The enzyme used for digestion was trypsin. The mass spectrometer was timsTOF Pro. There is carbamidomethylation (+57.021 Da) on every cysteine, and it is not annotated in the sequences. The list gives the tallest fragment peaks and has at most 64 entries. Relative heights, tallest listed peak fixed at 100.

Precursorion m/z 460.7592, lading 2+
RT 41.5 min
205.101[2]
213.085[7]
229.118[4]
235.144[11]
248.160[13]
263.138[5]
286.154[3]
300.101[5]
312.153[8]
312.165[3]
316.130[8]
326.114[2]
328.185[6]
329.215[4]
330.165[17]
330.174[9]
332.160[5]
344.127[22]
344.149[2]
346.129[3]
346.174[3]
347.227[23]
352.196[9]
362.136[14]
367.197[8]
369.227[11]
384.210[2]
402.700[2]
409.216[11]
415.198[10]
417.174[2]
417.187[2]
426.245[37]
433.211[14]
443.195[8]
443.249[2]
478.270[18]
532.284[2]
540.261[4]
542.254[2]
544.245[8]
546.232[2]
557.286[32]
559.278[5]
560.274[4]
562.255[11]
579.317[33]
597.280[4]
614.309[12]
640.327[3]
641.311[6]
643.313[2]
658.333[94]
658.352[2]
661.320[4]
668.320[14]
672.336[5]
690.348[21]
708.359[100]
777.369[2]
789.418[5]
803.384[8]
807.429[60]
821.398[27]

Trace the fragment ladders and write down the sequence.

Taking the precursor at m/z 460.7592 with its charge of 2+, we get a neutral mass of 919.504 Da.

y ladder (C-terminus first), start = water + proton (19.018):
y2 248.160: +229.142 = perhaps K + T (order unknown)
y3 347.227: +99.067 = V
y4 478.270: +131.043 = M
y5 579.317: +101.047 = T
y6 708.359: +129.042 = E
y7 807.429: +99.070 = V
Step from the last y ion to MH+: 113.08 = L/I

What the steps support is LVETMV<gap 229.142>; they leave the rest open. Read L as L or I.

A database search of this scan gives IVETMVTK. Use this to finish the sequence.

Gap 229.142 -> TK (229.143)
The peptide's calculated mass is 919.505 Da.

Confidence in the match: high
Matched peaks:
| m/z | ion |
|---|---|
| 248.160 | y2+ |
| 347.227 | y3+ |
| 478.270 | y4+ |
| 579.317 | y5+ |
| 708.359 | y6+ |
| 807.429 | y7+ |
| 443.249 | b4+ |
| 329.215 | y3-H2O+ |
| 690.348 | y6-H2O+ |
| 346.174 | y6-NH3++ |
| 789.418 | y7-H2O+ |
| 312.153 | VET-H2O internal |
| 330.165 | VET internal |
| 344.127 | ETM-H2O internal |
| 362.136 | ETM internal |
| 433.211 | TMVT internal |
Another precursor seems to contribute: VYTMGPPR (2+, m/z 460.73): b2+ 263.138, y3+ 369.227, y4+ 426.245, y5+ 557.286, y6+ 658.333, y7+ 821.398